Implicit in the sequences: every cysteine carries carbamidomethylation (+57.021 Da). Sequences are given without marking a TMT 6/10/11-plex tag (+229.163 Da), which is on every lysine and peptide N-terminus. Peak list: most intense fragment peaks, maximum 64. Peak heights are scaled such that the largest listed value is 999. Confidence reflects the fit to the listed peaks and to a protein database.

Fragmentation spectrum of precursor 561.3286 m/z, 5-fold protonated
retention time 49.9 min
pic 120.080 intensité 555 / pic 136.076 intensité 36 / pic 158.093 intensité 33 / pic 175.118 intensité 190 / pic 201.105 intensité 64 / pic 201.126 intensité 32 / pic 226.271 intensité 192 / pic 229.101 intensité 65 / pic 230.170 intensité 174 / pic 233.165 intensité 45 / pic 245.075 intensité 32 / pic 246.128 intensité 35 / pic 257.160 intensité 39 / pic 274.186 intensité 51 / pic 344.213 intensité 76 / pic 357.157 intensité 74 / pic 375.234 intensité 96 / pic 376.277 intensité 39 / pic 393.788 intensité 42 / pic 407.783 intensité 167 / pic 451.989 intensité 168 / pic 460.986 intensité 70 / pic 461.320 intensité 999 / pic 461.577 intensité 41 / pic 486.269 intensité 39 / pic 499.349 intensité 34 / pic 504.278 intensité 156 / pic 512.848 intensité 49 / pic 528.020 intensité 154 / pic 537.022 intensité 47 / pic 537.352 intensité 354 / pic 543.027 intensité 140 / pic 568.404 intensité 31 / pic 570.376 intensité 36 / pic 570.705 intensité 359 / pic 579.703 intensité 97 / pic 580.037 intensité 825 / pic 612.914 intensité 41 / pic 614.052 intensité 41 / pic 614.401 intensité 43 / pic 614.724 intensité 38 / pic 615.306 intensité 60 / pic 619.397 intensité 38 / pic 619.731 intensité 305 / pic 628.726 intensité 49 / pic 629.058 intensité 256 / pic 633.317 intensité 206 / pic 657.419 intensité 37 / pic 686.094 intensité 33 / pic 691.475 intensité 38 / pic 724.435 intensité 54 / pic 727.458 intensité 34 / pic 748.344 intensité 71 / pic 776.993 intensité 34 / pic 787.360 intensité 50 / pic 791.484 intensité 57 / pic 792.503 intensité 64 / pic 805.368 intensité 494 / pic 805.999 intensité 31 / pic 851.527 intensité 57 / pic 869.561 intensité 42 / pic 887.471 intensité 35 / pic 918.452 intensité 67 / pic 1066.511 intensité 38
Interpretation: NLKPIKPMQFLGDEETVR, confident
Error: -0.6 ppm
Matched intensity: 67%
Bond coverage: 14 of 17
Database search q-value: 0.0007
Protein match: Phosphoglycerate mutase 1 (PGAM1, P18669)
Protein's organism: Homo sapiens
Order not shown by the fragments: L2-K3, P4-I5, P7-M8
Matched peaks:
461.32,b6+++
580.04,b9+++
120.08,imm F
805.37,y7
537.35,b8+++
629.06,b10+++
633.32,y5
175.12,y1
230.17,tag ion
407.78,b3++
504.28,y4
375.23,y3
344.21,b1
357.16,int(PMQ)
748.34,y6
918.45,y8
229.10,int(PM)
201.11,int(PM-CO)
615.31,y5-H2O
274.19,y2
787.36,y7-H2O
512.85,b5++
869.56,b9++
257.16,y2-NH3
486.27,y4-H2O
691.48,b6++
158.09,y1-NH3
245.08,int(DE)
568.40,int(LKP)

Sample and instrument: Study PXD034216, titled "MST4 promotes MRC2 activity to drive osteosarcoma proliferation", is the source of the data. The sample comes from Homo sapiens. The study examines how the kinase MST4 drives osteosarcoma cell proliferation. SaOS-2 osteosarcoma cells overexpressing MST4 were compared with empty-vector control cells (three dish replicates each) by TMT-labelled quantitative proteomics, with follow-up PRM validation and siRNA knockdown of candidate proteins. Conditions of this sample: strain: SaOS-2; material: osteosarcoma cells; tmt mix: MST4 overexpression and empty vector control, three replicates each. The peptides result from digestion with trypsin. Spectra were recorded on Orbitrap Fusion using HCD fragmentation.